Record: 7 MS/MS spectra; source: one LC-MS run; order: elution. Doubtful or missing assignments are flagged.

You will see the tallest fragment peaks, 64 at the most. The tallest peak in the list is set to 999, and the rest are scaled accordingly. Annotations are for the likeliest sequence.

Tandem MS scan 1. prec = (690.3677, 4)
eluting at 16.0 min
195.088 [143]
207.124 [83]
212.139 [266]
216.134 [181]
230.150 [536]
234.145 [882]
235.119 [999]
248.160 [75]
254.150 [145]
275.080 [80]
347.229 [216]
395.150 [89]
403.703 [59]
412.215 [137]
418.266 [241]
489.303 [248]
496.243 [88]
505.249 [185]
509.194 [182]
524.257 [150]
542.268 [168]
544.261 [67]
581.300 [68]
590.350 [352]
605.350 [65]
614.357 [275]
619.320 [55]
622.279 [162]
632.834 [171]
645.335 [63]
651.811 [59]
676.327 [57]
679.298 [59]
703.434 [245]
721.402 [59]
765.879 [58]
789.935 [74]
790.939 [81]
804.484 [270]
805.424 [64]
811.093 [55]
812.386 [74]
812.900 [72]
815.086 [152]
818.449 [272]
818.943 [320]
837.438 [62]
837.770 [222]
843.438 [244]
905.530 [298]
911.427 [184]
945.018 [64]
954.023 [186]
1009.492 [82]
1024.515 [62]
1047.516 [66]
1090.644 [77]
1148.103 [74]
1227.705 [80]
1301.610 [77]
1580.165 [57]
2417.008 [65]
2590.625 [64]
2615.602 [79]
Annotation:
y2+ +SK	234.145
y3+ +I	347.229
y4+ +A	418.266
y5+ +A	489.303
y6+ +T	590.350
y7+ +L	703.434
y8+ +T	804.484
y9+ +T	905.530
y11+ +GK	1090.644
y12+ +H	1227.705
y12++	614.357
y14++ +VD	721.402
y15++ +H	789.935
y16++ +G	818.449
y19++ +GTI	954.023
y23+++	811.093
y24+++ +P	843.438
y24++++	632.834
b2+ +TK	230.150
b9+	1009.492
b9++	505.249
b14++	765.879
y2-H2O+	216.134
y12-H2O++	605.350
y19-H2O++	945.018
b2-H2O+	212.139
b9-H2O++	496.243
b11-H2O++	581.300
internal GH	195.088
internal PH-CO	207.124
internal PH	235.119
internal C(cam)N	275.080
internal PHC(cam)	395.150
internal PHC(cam)N	509.194
internal PHC(cam)NI	622.279
internal PHC(cam)NIG	679.298
y16++ iso1	818.943
Best match: TKPHC(cam)NIGTIGHVDHGKTTLTAAISK with an M+1 precursor
ID confidence: confident, 99%
Could also be: none close
Intensity explained: 76%

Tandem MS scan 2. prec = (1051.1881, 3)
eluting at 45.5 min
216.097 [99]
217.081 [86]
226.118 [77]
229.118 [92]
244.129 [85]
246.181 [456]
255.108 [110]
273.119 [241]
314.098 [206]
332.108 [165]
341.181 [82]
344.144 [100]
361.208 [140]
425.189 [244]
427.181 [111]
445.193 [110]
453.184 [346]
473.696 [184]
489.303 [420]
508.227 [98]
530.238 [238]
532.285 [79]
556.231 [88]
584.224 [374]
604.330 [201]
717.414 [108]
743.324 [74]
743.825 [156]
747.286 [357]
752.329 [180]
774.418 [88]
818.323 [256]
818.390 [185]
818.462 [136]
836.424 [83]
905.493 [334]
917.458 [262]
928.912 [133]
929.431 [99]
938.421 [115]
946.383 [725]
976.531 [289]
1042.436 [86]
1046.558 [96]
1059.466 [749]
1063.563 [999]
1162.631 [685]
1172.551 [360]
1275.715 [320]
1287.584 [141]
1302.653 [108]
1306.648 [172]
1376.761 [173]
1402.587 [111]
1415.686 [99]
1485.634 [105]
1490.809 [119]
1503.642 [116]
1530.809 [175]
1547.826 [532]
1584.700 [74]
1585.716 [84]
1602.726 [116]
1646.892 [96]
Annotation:
y2+ +VK	246.181
y3+ +D	361.208
y4+ +K	489.303
y5+ +D	604.330
y6+ +L	717.414
y7+ +T	818.462
y8+ +S	905.493
y9+ +A	976.531
y10+ +S	1063.563
y10++	532.285
y11+ +V	1162.631
y12+ +L	1275.715
y13+ +T	1376.761
y14+ +N	1490.809
y15+ +G	1547.826
y15++	774.418
y16+ +V	1646.892
b4+	453.184
b5+ +M	584.224
b6+ +Y	747.286
b7+ +A	818.323
b8+ +Q	946.383
b8++	473.696
b9+ +I	1059.466
b9++	530.238
b10+ +I	1172.551
b11+ +D	1287.584
b13+ +DT	1503.642
b13++	752.329
b14+ +V	1602.726
y15-NH3+	1530.809
b9-NH3+	1042.436
b13-H2O+	1485.634
b13-H2O++	743.324
b14-H2O+	1584.700
b17-H2O++	928.912
a4+	425.189
a5+	556.231
internal NT	216.097
internal DT	217.081
internal ID	229.118
internal DK	244.129
internal GNT-H2O	255.108
internal GNT	273.119
internal DDT-H2O	314.098
internal DDT	332.108
internal IDD	344.144
internal IDDT	445.193
b13-H2O++ iso1	743.825
b14-H2O+ iso1	1585.716
Best match: SNNHMYAQIIDDTVGNTLVSASTLDKDVK with an M+2 precursor
ID confidence: confident, 99%
Could also be: none close
Intensity explained: 87%

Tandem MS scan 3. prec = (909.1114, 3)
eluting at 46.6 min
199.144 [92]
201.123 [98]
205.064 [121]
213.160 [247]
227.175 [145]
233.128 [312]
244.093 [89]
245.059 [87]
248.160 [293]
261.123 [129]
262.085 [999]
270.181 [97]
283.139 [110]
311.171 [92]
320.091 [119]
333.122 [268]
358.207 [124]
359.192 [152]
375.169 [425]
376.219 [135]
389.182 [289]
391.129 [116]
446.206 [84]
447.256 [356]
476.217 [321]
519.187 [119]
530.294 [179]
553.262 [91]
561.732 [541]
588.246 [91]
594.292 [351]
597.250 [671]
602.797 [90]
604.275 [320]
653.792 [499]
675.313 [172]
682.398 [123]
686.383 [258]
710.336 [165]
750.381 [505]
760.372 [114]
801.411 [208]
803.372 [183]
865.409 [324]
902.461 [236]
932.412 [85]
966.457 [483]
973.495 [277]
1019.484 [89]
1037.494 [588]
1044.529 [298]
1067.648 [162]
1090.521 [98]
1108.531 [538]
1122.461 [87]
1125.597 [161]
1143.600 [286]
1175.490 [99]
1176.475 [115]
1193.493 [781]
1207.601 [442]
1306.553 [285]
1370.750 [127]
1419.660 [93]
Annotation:
y2+ +TK	248.160
y3+ +Q	376.219
y4+ +A	447.256
y5+ +M(ox)	594.292
y7+ +GV	750.381
y8+ +D	865.409
y9+ +T	966.457
y10+ +A	1037.494
y11+ +A	1108.531
y12+ +V	1207.601
b11+	1122.461
b12+ +A	1193.493
b14+ +IL	1419.660
y3-H2O+	358.207
y3-NH3+	359.192
y5-CH4SO+	530.294
y7-CH4SO+	686.383
y8-CH4SO+	801.411
y9-CH4SO+	902.461
y10-CH4SO+	973.495
y10-H2O+	1019.484
y11-CH4SO+	1044.529
y11-H2O+	1090.521
y12-CH4SO+	1143.600
b12-H2O+	1175.490
b12-NH3+	1176.475
internal DGA	244.093
internal VVA	270.181
internal GVM(ox)A	375.169
internal VM(ox)AQ	446.206
Best match: NMITGAAQM(diox)DGAILVVAATDGVM(ox)AQTK
ID confidence: possible, 50%
Could also be: NM(diox)ITGAAQMDGAILVVAATDGVM(ox)AQTK (unlikely, 35%)
These differ only in where the modification sits.

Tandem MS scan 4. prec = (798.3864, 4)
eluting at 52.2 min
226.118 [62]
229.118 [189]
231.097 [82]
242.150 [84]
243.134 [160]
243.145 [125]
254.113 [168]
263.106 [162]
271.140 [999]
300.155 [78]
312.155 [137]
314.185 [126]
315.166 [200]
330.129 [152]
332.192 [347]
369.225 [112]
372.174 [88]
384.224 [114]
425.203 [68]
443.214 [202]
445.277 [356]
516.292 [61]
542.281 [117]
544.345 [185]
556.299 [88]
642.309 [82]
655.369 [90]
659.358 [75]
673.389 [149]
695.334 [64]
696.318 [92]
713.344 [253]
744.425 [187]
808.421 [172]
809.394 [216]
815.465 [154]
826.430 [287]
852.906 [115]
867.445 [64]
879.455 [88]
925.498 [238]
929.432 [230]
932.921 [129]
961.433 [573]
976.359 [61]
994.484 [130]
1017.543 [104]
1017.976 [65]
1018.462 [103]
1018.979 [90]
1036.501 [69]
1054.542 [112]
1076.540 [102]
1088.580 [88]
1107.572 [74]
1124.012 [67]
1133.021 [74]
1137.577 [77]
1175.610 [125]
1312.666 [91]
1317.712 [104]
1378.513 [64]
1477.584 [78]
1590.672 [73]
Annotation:
y3+ +QGK	332.192
y4+ +L	445.277
y5+ +V	544.345
y6+ +E	673.389
y7+ +A	744.425
y8+ +A	815.465
y10+ +AM	1017.543
y11+ +A	1088.580
y12+ +S	1175.610
y13+ +H	1312.666
y16++ +GM(ox)T	809.394
y17++ +S	852.906
y18++ +C(cam)	932.921
y19++ +G	961.433
y20++ +I	1017.976
y22++ +ET	1133.021
b3+ +NGV	271.140
b4+ +I	384.224
b6+ +EE	642.309
b7+ +A	713.344
b8+ +L	826.430
b9+ +V	925.498
b10+ +E	1054.542
y3-H2O+	314.185
y3-NH3+	315.166
y19-CH4SO++	929.432
y22-H2O++	1124.012
b3-NH3+	254.113
b7-H2O+	695.334
b7-NH3+	696.318
b8-H2O+	808.421
b11-H2O+	1137.577
a3+	243.145
internal VE	229.118
internal ET	231.097
internal LQ	242.150
internal IE	243.134
internal AEV	300.155
internal EEA	330.129
internal IEE	372.174
internal IEEA	443.214
Best match: NGVIEEALVETIGC(cam)SGM(ox)THSAAMAAEVLQGK with an M+1 precursor
ID confidence: confident, 99%
Could also be: none close
Intensity explained: 78%

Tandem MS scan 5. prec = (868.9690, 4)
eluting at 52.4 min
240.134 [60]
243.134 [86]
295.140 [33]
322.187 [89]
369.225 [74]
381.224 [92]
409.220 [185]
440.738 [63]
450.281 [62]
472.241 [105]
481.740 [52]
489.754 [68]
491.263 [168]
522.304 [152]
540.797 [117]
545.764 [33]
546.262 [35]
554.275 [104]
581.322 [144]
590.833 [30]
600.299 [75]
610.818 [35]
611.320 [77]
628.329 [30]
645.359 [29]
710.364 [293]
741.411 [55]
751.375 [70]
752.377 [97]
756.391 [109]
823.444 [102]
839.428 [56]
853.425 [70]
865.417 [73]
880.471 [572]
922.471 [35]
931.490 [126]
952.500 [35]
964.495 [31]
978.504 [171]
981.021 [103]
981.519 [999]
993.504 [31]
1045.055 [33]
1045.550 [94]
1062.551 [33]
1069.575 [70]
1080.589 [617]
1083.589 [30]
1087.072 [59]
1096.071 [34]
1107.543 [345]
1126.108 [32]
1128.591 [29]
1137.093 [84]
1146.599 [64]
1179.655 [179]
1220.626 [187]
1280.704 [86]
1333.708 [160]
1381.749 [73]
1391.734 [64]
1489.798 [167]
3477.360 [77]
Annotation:
y3+ +FRK	450.281
y4+ +M	581.322
y5+ +E	710.364
y6+ +I	823.444
y7+ +G	880.471
y7++	440.738
y8+ +T	981.519
y8++	491.263
y9+ +V	1080.589
y9++	540.797
y10+ +V	1179.655
y11+ +T	1280.704
y12+ +T	1381.749
y20++	1126.108
b4+	409.220
b5+ +L	522.304
b7+ +ND	751.375
b8+ +N	865.417
b9+ +L	978.504
b9++	489.754
b10+ +E	1107.543
b10++	554.275
b11+ +I	1220.626
b11++	610.818
b12+ +L	1333.708
b14+ +GV	1489.798
b17++ +KED	931.490
b18++ +V	981.021
b19++ +Q(deam)	1045.550
b20++ +T	1096.071
b21++ +T	1146.599
y8-NH3+	964.495
b10-NH3++	545.764
b20-H2O++	1087.072
a4+	381.224
internal LE	243.134
internal VKED	472.241
b10-NH3++ iso1	546.262
b11++ iso1	611.320
b7+ iso1	752.377
Best match: GTLHLNDNLEILGVKEDVQ(deam)TTVVTGIEMFRK with an M+2 precursor
ID confidence: probable, 85%
Could also be: GTLHLNDNLEILGVKEDVQTTVVTGIEMFRK with an M+3 precursor (unlikely, 5%)
The extra dalton could be deamidation or an isotope peak.
Intensity explained: 83%

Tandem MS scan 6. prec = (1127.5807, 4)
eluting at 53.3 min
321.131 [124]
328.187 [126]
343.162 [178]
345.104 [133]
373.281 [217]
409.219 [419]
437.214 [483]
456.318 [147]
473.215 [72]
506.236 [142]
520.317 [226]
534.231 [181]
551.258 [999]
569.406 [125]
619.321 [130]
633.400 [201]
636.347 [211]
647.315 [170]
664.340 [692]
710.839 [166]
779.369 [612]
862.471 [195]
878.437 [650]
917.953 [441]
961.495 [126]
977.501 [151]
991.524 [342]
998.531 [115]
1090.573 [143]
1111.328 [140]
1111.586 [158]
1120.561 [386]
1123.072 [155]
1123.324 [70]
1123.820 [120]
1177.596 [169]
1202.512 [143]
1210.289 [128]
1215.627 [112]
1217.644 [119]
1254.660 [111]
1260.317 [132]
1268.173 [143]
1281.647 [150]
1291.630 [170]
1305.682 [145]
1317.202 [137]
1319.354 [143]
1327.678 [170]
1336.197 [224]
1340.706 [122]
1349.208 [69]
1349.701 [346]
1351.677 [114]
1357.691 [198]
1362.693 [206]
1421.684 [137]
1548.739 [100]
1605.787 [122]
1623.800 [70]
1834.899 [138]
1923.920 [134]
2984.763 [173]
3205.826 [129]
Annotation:
y3+ +LIK	373.281
y4+ +M(ox)	520.317
y5+ +I	633.400
y7+ +ND	862.471
y8+ +D	977.501
y9+ +L	1090.573
y11+ +NT	1305.682
y12+ +G	1362.693
y14+ +FN	1623.800
y16+ +PN	1834.899
y16++	917.953
y36+++	1357.691
b4+	437.214
b5+ +N	551.258
b6+ +I	664.340
b7+ +D	779.369
b8+ +V	878.437
b9+ +L	991.524
b10+ +E	1120.561
b11+ +G	1177.596
b12+ +N	1291.630
b13++ +E	710.839
b14+ +Q	1548.739
y4-CH4SO+	456.318
y5-CH4SO+	569.406
y14-H2O+	1605.787
b5-NH3+	534.231
b6-NH3+	647.315
a4+	409.219
a6+	636.347
precursor-H2O++++	1123.072
internal IDV	328.187
internal NID	343.162
internal DND	345.104
internal PNFN	473.215
precursor-H2O++++ iso1	1123.324
Best match: LGEHNIDVLEGNEQFINAAKIITH(ox)PNFNGNTLDNDIM(ox)LIK
ID confidence: likely, 65%
Could also be: none close

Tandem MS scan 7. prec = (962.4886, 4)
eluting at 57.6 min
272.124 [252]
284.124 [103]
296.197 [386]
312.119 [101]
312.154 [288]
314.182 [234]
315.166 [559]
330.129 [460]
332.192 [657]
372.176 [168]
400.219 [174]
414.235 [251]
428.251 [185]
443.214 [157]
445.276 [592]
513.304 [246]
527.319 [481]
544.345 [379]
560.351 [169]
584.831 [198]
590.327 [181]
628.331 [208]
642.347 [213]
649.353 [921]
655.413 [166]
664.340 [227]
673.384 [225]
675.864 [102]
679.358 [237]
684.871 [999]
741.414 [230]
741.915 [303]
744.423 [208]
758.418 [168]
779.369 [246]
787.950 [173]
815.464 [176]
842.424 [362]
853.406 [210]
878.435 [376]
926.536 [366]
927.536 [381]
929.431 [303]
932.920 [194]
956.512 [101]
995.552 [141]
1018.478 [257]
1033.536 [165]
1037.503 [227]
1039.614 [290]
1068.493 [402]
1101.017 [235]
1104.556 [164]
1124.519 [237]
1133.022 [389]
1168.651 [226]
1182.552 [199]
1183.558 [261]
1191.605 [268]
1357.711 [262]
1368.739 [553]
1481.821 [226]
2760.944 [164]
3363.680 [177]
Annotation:
y3+ +QGK	332.192
y4+ +L	445.276
y5+ +V	544.345
y6+ +E	673.384
y7+ +A	744.423
y8+ +A	815.464
y10+ +AM(ox)	1033.536
y12+ +SA	1191.605
y18++	932.920
y21++ +TIG	1068.493
y22++ +E	1133.022
y23++ +V	1182.552
b4+	428.251
b5+ +V	527.319
b6+ +K	655.413
b8++ +N(deam)G	414.235
b9+ +V	926.536
b10+ +I	1039.614
b11+ +E	1168.651
b11++	584.831
b12++ +E	649.353
b13+ +A	1368.739
b13++	684.871
b14+ +L	1481.821
b14++	741.414
y3-H2O+	314.182
y3-NH3+	315.166
y22-CH4SO++	1101.017
b3-H2O+	296.197
b13-H2O++	675.864
internal N(deam)GV	272.124
internal EEA-H2O	312.119
internal EEA	330.129
internal IEE	372.176
internal VKN(deam)G	400.219
internal IEEA	443.214
b14++ iso1	741.915
b9+ iso1	927.536
Best match: LSLNVKN(deam)GVIEEALVETIGC(cam)SGMTHSAAM(ox)AAEVLQGK with an M+2 precursor
ID confidence: probable, 90%
Could also be: none close
Intensity explained: 69%

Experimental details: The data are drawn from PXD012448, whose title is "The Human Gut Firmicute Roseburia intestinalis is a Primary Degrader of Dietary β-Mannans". The origin of the sample is Roseburia intestinalis L1-82. Conditions of this sample: strain: L1-82; genome: PRJNA30005; medium: YCFA with 0.5% acetylated galactoglucomannan; time: mid-exponential phase. The proteins had been digested by trypsin. Acquisition details: instrument Q Exactive, fragmentation HCD.